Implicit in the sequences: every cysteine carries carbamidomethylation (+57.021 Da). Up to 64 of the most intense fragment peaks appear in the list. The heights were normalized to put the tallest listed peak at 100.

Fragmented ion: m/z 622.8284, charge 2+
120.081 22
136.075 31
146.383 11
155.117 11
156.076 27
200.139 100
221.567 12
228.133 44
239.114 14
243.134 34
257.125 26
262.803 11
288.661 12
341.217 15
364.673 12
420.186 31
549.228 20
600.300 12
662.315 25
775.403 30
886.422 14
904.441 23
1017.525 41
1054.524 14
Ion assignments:
mz,ion
156.076,y1
257.125,y2
420.186,y3
549.228,y4
662.315,y5
775.403,y6
904.441,y7
1017.525,y8
228.133,b2
341.217,b3
239.114,y2-H2O
886.422,y7-H2O
200.139,a2
243.134,int(LE)
136.075,imm Y
Suggested sequence: NLLELIEYTH - near certain
Share of listed intensity explained: 80%
Bond coverage: 8 of 9
Termini: one end was not made by the enzyme

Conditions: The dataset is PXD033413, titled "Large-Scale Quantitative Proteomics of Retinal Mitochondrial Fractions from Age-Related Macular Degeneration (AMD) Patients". The sample material stems from Homo sapiens. Sample details: material: retinal pigment epithelium, organelle-enriched fraction; clinical group: no AMD (Minnesota Grading System stage 1). Proteolytic enzyme: trypsin. Acquisition was done on Orbitrap Fusion Lumos.